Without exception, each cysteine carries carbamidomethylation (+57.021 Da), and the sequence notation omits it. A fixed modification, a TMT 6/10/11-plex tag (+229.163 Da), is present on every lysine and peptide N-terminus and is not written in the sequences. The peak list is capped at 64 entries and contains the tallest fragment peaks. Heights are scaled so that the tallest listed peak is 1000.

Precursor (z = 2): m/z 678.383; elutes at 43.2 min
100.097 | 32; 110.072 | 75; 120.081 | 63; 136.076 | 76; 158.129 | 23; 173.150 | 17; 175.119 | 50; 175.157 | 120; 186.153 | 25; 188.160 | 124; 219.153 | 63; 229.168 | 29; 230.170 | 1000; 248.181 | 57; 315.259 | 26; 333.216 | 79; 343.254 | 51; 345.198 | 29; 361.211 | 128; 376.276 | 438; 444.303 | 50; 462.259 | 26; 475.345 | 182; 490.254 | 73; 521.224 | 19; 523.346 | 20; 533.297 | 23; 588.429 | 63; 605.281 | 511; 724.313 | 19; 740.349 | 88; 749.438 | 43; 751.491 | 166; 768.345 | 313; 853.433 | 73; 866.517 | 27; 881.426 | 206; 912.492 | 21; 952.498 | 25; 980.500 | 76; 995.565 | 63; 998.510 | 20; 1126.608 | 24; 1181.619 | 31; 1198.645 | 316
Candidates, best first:
* MEDYIVK, 0.40
* EMDYIVK, 0.30
* something unlisted, 0.30
Precursor neutral mass: 1354.751 Da
Assigned peaks (first sequence):
m/z 136.076: imm Y
m/z 230.170: intact tag
m/z 333.216: a1
m/z 361.211: b1
m/z 376.276: y1
m/z 462.259: a2
m/z 475.345: y2
m/z 490.254: b2
m/z 521.224: EDYI internal
m/z 588.429: y3
m/z 605.281: b3
m/z 740.349: a4
m/z 751.491: y4
m/z 768.345: b4
m/z 853.433: a5
m/z 866.517: y5
m/z 881.426: b5
m/z 952.498: a6
m/z 980.500: b6
m/z 995.565: y6

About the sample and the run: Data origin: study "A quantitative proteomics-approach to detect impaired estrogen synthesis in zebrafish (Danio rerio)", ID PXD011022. The sample under study is from Danio rerio. The sample: material: testis; time: 21 days exposure. The protein sample was treated with trypsin for digestion. For these measurements the instrument was Q Exactive.